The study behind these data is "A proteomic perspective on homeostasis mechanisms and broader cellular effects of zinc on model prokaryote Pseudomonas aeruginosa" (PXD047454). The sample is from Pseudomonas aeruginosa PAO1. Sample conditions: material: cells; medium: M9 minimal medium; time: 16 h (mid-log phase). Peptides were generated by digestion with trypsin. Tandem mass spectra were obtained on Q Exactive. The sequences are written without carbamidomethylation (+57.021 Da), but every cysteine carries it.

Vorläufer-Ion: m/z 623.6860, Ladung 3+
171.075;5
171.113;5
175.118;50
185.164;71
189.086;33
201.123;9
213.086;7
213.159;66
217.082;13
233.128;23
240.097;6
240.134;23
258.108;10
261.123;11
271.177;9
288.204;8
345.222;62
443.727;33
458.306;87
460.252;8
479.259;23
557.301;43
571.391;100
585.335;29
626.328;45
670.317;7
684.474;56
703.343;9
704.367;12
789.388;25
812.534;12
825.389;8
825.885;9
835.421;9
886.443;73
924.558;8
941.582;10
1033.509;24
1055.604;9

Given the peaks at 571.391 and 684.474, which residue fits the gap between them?
The residue mass of leucine or isoleucine (L/I) is 113.084, which matches the gap of 113.083.

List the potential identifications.
EKSVEQLNEQLLGLLR
Chance of being right: 0.99
Could also be: none

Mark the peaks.
y5 571.39; y4 458.31; y6 684.47; y1 175.12; b2-18 240.13; y7 812.53; y8 941.58; y9 1055.60; y2-17 271.18; y2 288.20; y8-17 924.56

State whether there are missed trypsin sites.
The missed-cleavage count is 1, with no cut after K2.